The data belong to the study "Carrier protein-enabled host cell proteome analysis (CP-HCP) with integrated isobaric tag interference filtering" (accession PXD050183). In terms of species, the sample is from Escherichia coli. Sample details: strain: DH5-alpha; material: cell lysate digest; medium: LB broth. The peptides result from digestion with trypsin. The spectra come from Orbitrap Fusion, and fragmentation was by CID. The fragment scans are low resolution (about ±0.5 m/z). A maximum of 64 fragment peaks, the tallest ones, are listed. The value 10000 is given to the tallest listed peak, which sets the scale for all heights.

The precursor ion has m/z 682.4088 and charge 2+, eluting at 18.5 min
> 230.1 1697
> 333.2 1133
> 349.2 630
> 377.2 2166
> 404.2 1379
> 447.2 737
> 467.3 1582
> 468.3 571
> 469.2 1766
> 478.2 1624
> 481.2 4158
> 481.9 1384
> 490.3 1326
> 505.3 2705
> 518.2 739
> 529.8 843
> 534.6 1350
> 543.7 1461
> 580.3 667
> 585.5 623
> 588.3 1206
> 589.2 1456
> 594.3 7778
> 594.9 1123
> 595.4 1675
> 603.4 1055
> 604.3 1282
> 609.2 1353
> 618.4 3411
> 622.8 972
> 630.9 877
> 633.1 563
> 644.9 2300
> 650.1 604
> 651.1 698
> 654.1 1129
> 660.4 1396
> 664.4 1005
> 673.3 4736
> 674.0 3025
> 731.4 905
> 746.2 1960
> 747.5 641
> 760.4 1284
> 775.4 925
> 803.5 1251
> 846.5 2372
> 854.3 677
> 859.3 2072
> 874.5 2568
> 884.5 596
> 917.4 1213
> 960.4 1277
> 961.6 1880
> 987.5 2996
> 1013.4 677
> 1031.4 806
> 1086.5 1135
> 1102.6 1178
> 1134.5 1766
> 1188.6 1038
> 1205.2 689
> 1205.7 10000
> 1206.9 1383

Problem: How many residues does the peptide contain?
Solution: The peptide is 7 residues long.

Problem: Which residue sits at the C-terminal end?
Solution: K, lysine.

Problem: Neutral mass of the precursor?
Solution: 1362.803 Da = 2 × (m/z − 1.00728).

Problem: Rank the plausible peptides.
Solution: (+229.16)-M(+15.99)LQLQEK(+229.16) (95%)

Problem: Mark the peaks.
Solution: 349.2 -> a1 | 377.2 -> b1 | 490.3 -> b2 | 505.3 -> y2 | 618.4 -> b3 | 633.1 -> y3 | 673.3 -> precursor-H2O²⁺ | 731.4 -> b4 | 746.2 -> y4 | 859.3 -> b5 | 874.5 -> y5 | 987.5 -> y6